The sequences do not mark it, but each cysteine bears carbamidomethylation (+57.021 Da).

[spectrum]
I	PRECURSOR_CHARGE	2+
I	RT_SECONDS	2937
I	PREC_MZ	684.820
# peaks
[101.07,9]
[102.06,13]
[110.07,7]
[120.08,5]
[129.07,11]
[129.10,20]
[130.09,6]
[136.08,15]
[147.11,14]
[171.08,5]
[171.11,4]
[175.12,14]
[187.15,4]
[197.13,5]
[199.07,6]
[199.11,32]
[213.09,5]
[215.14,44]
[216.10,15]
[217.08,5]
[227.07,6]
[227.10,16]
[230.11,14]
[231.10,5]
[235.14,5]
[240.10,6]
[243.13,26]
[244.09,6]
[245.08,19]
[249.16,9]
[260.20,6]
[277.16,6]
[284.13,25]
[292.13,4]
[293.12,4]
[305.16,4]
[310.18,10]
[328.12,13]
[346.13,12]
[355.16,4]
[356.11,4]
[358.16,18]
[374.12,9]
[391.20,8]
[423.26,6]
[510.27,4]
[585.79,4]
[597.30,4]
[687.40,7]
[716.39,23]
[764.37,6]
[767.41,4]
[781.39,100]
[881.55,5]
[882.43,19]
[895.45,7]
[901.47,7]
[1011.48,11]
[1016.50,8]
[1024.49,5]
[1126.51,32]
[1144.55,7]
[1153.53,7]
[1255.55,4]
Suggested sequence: LEDETPSSSFTR
Match probability: 99%
PTMs: none; Theoretical neutral mass: 1367.6205 Da; Bond coverage: 7 of 11; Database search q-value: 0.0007; Protein match: Dolichyl-diphosphooligosaccharide--protein glycosyltransferase 4 kDa subunit (OST4, Q9P838); Protein's organism: Candida albicans; Measured neutral mass: 1367.625 Da; Order not fixed by the main ion series: E4-T5, P6-S7, S9-T11
Fragment assignments: {"781.39": "y7", "215.14": "a2", "1126.51": "y10", "243.13": "b2", "358.16": "b3", "175.12": "y1", "328.12": "internal DET-H2O", "102.06": "Imm-E", "346.13": "internal DET", "1011.48": "y9", "374.12": "internal EDE", "391.20": "y7²⁺", "764.37": "y7-NH3", "120.08": "Imm-F", "1255.55": "y11", "597.30": "y5", "510.27": "y4", "356.11": "internal EDE-H2O"}

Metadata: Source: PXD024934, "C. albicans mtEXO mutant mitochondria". Sample organism: Candida albicans. The peptides come from proteins digested with trypsin. Tandem mass spectra were obtained on LTQ Orbitrap Elite by means of HCD fragmentation.